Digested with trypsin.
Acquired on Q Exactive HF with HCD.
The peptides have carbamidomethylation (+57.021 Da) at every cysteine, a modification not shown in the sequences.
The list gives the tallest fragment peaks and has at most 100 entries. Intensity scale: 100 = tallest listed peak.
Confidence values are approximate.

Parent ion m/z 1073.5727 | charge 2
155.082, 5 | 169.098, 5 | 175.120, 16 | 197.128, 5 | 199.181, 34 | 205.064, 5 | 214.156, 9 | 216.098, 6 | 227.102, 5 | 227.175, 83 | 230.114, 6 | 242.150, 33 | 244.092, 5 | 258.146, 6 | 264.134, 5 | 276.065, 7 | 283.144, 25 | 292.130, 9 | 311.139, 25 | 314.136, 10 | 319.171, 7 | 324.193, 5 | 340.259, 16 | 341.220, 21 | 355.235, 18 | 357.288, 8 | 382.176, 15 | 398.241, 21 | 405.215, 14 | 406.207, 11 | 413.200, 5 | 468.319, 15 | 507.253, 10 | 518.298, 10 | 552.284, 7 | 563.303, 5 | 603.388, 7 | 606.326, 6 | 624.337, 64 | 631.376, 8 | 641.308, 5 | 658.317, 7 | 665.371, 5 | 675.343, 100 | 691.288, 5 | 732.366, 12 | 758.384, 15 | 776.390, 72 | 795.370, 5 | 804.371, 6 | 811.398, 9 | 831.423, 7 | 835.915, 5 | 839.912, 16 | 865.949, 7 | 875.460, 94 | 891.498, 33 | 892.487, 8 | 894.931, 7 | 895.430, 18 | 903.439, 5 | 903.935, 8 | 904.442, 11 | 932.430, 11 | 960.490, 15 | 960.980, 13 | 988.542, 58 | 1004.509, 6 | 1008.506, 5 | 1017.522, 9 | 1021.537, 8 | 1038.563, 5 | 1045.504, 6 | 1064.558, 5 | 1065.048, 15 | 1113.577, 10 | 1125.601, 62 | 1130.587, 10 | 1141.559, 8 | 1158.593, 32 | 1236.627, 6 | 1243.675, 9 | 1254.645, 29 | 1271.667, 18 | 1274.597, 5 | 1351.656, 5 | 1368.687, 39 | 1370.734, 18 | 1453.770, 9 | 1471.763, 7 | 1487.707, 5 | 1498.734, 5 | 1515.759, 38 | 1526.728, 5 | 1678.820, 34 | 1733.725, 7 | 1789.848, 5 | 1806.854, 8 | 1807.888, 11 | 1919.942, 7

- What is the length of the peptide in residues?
  19 residues.

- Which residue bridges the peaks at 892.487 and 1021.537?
  It works out to 129.050, which fits glutamate (E) (residue mass 129.043).

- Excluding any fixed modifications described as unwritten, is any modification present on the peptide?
  No, nothing to report.

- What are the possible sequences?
  ILLQYFNEHIVTPATSGSR, probability 0.99

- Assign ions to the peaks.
  internal PA = 169.10; y_1 = 175.12; a_2 = 199.18; internal LQ-CO = 214.16; internal NE-CO = 216.10; b_2 = 227.18; internal LQ = 242.15; internal NE = 244.09; internal QY-CO = 264.13; internal QY = 292.13; y_3 = 319.17; b_3 = 340.26; internal LLQ = 355.24; internal LQY = 405.22; y_4 = 406.21; b_4 = 468.32; y_5 = 507.25; internal LLQY = 518.30; internal LQYF = 552.28; y_11 2+ = 563.30; a_5 = 603.39; b_5 = 631.38; y_7-NH3 = 658.32; y_7 = 675.34; y_14 2+ = 758.38; y_8 = 776.39; y_15 2+ = 839.91; y_9 = 875.46; b_7 = 892.49; y_16-H2O 2+ = 894.93; y_16-NH3 2+ = 895.43; y_16 2+ = 903.94; y_16 2+ isotope = 904.44; y_17 2+ = 960.49; y_10 = 988.54; b_8-NH3 = 1004.51; y_18-NH3 2+ = 1008.51; b_8 = 1021.54; p-H2O 2+ = 1064.56; p-NH3 2+ = 1065.05; y_11 = 1125.60; b_9-NH3 = 1141.56; b_9 = 1158.59; y_12-H2O = 1236.63; a_10 = 1243.68; y_12 = 1254.65; b_10 = 1271.67; y_13-NH3 = 1351.66; y_13 = 1368.69; b_11 = 1370.73; b_12-H2O = 1453.77; y_14-NH3 = 1498.73; y_14 = 1515.76; y_15 = 1678.82; y_16-NH3 = 1789.85; y_16 = 1806.85; y_17 = 1919.94
Likely co-fragmented peptide: YFAYDCDSSFPGIPEGPPK, charge 2, m/z 1073.98; its peaks: b_2 = 311.14; y_3 = 341.22; b_3 = 382.18; y_4 = 398.24; y_6 = 624.34; y_9 = 891.50; y_10 = 1038.56